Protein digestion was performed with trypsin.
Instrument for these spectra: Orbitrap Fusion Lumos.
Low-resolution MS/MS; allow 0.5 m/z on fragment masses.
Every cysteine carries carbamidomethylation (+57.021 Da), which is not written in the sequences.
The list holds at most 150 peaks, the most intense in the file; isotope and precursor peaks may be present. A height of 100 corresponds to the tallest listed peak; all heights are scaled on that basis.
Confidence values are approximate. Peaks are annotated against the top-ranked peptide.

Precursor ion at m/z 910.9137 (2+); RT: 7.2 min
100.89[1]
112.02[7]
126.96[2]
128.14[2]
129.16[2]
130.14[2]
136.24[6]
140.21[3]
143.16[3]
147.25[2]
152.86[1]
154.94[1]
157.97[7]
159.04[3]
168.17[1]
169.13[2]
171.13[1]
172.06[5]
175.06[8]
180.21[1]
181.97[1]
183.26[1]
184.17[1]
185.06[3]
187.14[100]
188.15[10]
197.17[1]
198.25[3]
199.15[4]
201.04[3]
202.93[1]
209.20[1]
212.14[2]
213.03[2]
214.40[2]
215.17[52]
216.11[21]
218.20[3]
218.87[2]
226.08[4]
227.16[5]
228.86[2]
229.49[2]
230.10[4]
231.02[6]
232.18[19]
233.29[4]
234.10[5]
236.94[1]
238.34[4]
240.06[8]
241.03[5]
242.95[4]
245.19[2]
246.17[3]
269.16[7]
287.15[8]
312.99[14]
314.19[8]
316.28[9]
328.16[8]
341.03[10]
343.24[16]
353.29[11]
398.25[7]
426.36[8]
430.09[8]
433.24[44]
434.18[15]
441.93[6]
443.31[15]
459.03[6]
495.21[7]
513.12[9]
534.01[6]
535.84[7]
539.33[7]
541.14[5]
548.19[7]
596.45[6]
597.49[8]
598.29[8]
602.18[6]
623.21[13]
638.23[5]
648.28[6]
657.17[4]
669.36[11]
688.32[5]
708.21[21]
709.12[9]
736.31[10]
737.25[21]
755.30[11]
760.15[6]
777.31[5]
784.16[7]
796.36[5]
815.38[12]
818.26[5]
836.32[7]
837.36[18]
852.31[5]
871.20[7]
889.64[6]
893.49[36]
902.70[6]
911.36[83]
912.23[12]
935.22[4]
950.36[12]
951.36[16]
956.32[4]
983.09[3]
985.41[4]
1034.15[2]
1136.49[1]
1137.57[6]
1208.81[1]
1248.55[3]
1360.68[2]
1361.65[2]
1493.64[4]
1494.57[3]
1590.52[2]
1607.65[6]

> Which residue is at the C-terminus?
Arginine, symbol R.

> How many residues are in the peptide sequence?
Its length is 17 residues.

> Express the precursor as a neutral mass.
It is 1819.813 Da, since (m/z − 1.00728) × 2 gives that value.

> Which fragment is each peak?
| m/z | ion |
|---|---|
| 187.14 | a2 |
| 215.17 | b2 |
| 433.24 | y4 |
| 708.21 | y6 |
| 232.18 | y2 |
| 443.31 | b4 |
| 434.18 | y4 isotope |
| 950.36 | y8 |
| 755.30 | b8-NH3 |
| 709.12 | y6 isotope |
| 175.06 | y1 |
| 836.32 | y7 |
| 548.19 | y5 |
| 539.33 | b5-H2O |
| 596.45 | b6-H2O |
| 818.26 | y7-H2O |
| 1493.64 | y14 |
| 985.41 | b10 |
| 1494.57 | y14 isotope |
| 197.17 | b2-H2O |

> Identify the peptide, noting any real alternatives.
TLLDNGASVNQCDSNGR (confident)